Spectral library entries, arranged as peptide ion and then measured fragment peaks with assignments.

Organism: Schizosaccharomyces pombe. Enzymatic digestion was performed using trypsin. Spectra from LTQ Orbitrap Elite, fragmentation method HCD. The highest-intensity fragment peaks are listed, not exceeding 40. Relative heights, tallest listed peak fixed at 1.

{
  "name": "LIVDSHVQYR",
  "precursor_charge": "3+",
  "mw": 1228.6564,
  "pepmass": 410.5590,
  "peaks": [[129.102,0.05],[130.086,0.11],[147.113,0.29],[158.092,0.08,"y1-NH3"],[173.056,0.06],[185.165,0.07],[199.180,0.43,"a2"],[201.123,0.23],[213.160,0.04],[215.104,0.04],[227.176,0.08,"b2"],[229.118,0.08],[230.077,0.46],[231.116,0.11],[246.181,0.27],[295.191,0.05],[315.166,0.24],[328.187,0.07,"int IVD"],[343.160,0.12],[351.688,0.11,"y5++"],[377.221,0.41],[395.203,0.26,"y6++"],[401.217,0.05],[414.235,0.04],[439.193,0.05,"int VDSH"],[442.228,0.05],[452.717,0.25,"y7++"],[459.224,0.04],[466.242,0.11,"y3"],[476.290,1.00],[493.246,0.09,"y8-H2O++"],[502.251,0.97,"y8++"],[558.793,0.24,"y9++"],[565.307,0.16,"y4"],[573.268,0.03],[589.374,0.39],[702.367,0.07,"y5"],[704.401,0.37],[789.397,0.11,"y6"],[904.427,0.15,"y7"]]
}
Est. probability: 99%

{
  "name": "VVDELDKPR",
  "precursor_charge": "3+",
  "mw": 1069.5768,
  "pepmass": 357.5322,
  "peaks": [[129.102,0.03],[157.134,0.01],[169.097,0.01],[171.149,0.33,"a2"],[175.119,0.02,"y1"],[181.061,0.01],[187.107,0.04,"int VD-CO"],[199.144,0.09,"b2"],[208.072,0.02],[215.103,0.10,"int VD"],[217.082,0.08,"int DE-CO"],[245.077,0.15,"int DE"],[268.997,0.01],[272.171,0.10,"y2"],[285.010,0.03],[287.007,0.16],[314.691,0.11,"y5++"],[332.673,0.02],[341.676,0.04],[344.145,0.08,"int VDE"],[347.676,0.09],[370.207,0.10,"y6-H2O++"],[375.080,0.03],[379.213,0.15,"y6++"],[400.265,0.12,"y3"],[418.718,0.01],[427.722,0.04,"y7-H2O++"],[428.214,0.03,"y7-NH3++"],[436.727,0.92,"y7++"],[457.228,0.02,"int VDEL"],[473.190,0.01,"int DELD"],[477.255,0.05,"y8-H2O++"],[486.261,1.00,"y8++"],[515.293,0.24,"y4"],[528.235,0.01],[572.255,0.02],[599.274,0.01],[628.377,0.19,"y5"],[757.421,0.09,"y6"],[872.447,0.11,"y7"]]
}
Est. probability: 99%